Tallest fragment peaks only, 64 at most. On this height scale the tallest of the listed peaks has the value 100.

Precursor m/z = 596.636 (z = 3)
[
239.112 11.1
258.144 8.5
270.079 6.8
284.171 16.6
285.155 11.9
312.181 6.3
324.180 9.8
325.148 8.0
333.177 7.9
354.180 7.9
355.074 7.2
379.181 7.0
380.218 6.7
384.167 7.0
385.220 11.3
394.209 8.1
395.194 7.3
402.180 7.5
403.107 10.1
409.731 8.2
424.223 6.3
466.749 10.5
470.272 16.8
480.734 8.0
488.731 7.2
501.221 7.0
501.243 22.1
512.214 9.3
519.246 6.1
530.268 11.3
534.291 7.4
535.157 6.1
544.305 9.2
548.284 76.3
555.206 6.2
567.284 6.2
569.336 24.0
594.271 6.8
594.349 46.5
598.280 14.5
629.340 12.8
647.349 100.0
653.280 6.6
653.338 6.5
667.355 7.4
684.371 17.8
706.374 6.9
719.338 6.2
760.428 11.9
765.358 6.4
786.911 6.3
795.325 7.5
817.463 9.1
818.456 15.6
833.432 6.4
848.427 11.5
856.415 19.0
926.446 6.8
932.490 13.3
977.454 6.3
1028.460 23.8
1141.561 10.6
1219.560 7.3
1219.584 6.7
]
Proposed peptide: GKGQVVDGDN[Deamidated]GIVYTHK 95%
PTMs: deamidation on N10
Elemental formula: C77H122N22O27
Intensity explained: 57%
Order not shown by the fragments: G1-V5, G8-D9, H16-K17
Fragment assignments:
284.171  y2
285.155  internal GQV
324.180  y5²⁺
354.180  b4-NH3
384.167  internal YTH-H2O
385.220  y3
402.180  internal YTH
403.107  internal DGDN[Deamidated]
466.749  y8²⁺
470.272  b5
501.243  internal VYTH
530.268  y4-H2O
548.284  y4
569.336  b6
629.340  y5-H2O
647.349  y5
684.371  b7
760.428  y6
817.463  y7
856.415  b9
932.490  y8
1028.460  b11
1141.561  b12
1219.560  y11

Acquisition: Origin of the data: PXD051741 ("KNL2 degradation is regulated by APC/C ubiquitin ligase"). The biological source of the sample is Arabidopsis thaliana. Experimental condition: extract: IgG bead affinity purification, in-gel tryptic digest. Protease used: trypsin. Instrument for these spectra: maXis.